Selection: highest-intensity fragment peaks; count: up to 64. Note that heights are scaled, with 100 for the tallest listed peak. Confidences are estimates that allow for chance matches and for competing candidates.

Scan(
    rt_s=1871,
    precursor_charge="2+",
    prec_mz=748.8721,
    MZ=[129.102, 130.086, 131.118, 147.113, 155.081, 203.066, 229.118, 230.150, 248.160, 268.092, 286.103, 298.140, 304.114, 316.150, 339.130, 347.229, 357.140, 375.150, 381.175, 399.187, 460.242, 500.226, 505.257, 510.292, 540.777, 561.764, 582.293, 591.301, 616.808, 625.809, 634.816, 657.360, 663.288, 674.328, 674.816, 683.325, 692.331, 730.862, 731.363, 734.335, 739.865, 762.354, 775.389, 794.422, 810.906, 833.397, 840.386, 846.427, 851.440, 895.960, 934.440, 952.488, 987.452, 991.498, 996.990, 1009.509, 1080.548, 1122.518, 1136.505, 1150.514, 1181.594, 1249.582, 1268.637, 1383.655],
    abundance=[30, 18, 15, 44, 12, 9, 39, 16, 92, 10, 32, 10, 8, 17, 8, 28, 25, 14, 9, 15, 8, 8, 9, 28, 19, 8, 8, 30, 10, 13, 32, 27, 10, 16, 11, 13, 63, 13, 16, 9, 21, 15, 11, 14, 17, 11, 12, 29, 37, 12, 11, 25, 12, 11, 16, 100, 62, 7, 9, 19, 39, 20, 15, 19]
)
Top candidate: LN[Deamidated]STAGTGHFYVTK [99%]
Calculated monoisotopic mass: 1495.7307 Da | Precursor error: -0.7 ppm | Share of listed intensity explained: 76% | Cleavages seen: 13 of 13 | Protein's organism: Paracoccus denitrificans | Neutral mass: 1495.730 Da | Order not shown by the fragments: none
Peak annotations: y1 +K = 147.11, y2 +T = 248.16, y3 +V = 347.23, y4 +Y = 510.29, y5 +F = 657.36, y6 +H = 794.42, y7 +G = 851.44, y8 +T = 952.49, y9 +G = 1009.51, y9++ = 505.26, y10 +A = 1080.55, y10++ = 540.78, y11 +T = 1181.59, y11++ = 591.30, y12 +S = 1268.64, y12++ = 634.82, y13 +N[Deamidated] = 1383.66, y13++ = 692.33, b2 +LN[Deamidated] = 229.12, b3 +S = 316.15, b9 = 840.39, b10 +F = 987.45, b11 +Y = 1150.51, b12 +V = 1249.58, y1-H2O = 129.10, y1-NH3 = 130.09, y2-H2O = 230.15, y9-H2O = 991.50, y11-H2O++ = 582.29, y12-H2O++ = 625.81, y13-H2O++ = 683.33, b3-H2O = 298.14, b4-H2O = 399.19, a11 = 1122.52, prec-H2O++ = 739.87, int. N[Deamidated]S = 203.07, int. N[Deamidated]ST-H2O = 286.10, int. N[Deamidated]ST = 304.11, int. N[Deamidated]STA = 375.15

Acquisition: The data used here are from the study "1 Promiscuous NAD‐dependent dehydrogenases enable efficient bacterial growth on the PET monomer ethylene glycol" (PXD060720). Biological source: Paracoccus denitrificans SD1. Sample details: material: cells. Digest: trypsin. Run on Orbitrap Exploris 480, fragmented with HCD.